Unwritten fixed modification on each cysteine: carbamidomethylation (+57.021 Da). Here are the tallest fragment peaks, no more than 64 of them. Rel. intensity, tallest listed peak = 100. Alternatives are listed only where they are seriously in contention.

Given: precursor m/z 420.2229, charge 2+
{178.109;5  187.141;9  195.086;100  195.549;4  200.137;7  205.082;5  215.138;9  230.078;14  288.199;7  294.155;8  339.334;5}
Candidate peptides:
1. GHVEELR (high, 85%)
Mods: none
Error: +1.8 ppm
Cleavages seen: 3 of 6
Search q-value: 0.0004
Measured neutral mass: 838.431 Da
Order not shown by the fragments: G1-H2, L6-R7
Peak annotations: b2 at 195.086, b3 at 294.155, y2 at 288.199

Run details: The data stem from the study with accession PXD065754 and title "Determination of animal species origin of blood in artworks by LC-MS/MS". Sample details: extract: tryptic peptide digest. Enzymatic digestion was performed using trypsin. The mass spectrometer used for acquisition was timsTOF HT.